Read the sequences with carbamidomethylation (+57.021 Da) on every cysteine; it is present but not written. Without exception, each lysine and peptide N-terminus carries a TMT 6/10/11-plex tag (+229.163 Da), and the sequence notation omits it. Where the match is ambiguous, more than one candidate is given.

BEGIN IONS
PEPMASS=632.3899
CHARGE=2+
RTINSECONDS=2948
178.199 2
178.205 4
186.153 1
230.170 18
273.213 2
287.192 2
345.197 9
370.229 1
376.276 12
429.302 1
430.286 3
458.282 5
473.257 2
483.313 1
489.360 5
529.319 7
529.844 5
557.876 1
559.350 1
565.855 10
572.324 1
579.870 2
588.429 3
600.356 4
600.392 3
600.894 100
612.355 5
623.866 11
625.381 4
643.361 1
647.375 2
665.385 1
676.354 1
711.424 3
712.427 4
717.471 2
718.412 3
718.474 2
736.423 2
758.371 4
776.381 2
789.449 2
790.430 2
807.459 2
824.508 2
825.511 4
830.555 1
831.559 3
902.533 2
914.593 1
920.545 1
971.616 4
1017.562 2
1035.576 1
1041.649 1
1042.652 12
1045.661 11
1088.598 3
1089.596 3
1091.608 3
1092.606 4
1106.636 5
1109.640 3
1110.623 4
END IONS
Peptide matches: {"GM[Oxidation]LEVIK": "fairly confident, 90%"}
Modified residues: oxidation on M2
Chemical formula: C51[13C]8H104N10[15N]2O15S
Theoretical neutral mass: 1262.7674 Da
Precursor mass error: -1.7 ppm
Explained intensity: 18%
Cleavages seen: 6 of 6
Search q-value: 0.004
Protein's organism: Mus musculus
Precursor neutral mass: 1262.765 Da
Assignments:
230.170 tag ion
376.276 y1+
612.355 b4-CH4SO+
489.360 y2+
711.424 b5-CH4SO+
600.392 prec-CH4SO++
588.429 y3+
824.508 b6-CH4SO+
717.471 y4+
287.192 b1+
830.555 y5+
370.229 b2-CH4SO+
676.354 b4+
483.313 b3-CH4SO+

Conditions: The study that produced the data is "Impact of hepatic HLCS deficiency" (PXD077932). Source species: Mus musculus. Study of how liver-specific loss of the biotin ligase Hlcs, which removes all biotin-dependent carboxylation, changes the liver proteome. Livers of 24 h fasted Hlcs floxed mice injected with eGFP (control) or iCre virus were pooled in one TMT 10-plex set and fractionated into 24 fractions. Experimental condition: run type: fraction series; material: liver; genotype: Hlcs floxed; time: 24 h fasted; tmt mix: eGFP-injected control and iCre-injected Hlcs liver knockout; fraction: 5. The proteins underwent trypsin digestion. Recorded with HCD fragmentation (instrument: Orbitrap Fusion Lumos).